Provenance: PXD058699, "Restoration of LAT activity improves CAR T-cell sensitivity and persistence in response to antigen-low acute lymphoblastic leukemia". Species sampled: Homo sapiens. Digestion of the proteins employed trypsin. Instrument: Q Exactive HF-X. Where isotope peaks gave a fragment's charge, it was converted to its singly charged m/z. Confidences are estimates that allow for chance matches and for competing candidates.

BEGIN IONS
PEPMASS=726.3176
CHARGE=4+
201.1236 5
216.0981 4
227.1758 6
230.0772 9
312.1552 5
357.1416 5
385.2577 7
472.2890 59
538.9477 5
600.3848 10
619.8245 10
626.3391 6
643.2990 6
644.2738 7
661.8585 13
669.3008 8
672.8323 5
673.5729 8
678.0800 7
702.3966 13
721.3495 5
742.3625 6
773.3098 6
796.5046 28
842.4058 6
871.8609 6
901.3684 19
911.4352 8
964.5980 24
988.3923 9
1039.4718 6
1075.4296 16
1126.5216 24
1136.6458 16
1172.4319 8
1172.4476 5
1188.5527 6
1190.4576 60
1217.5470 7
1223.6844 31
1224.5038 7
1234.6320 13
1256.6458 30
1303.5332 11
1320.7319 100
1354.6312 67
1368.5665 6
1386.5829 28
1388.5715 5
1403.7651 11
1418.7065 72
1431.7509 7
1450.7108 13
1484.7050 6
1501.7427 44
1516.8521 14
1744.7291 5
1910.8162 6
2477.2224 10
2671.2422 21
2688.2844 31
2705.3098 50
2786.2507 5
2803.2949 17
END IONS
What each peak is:
472.2890 y4
600.3848 y5
796.5046 y7
1234.6320 y11
1418.7065 y13
230.0772 b2
773.3098 b6
901.3684 b7
988.3923 b8
1075.4296 b9
1190.4576 b10
1303.5332 b11
964.5980 y9-H3PO4
1136.6458 y11-H3PO4
1223.6844 y12-H3PO4
1320.7319 y13-H3PO4
1501.7427 y14-H3PO4
1172.4476 b10-H2O
1386.5829 b12-H3PO4
871.8609 b16-H3PO4^2+
201.1236 LS internal
216.0981 QS internal
357.1416 PSGD internal
Candidates: {"DNEEREQSSDLT[Phospho]PSGDVS[Phospho]PVKPLSR": 0.99}
Molecular formula: C112H186N34O52P2
Monoisotopic mass: 2901.2431 Da
Precursor error: -0.6 ppm
Share of listed intensity explained: 54%
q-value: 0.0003
Taxon: Homo sapiens
Neutral mass: 2901.241 Da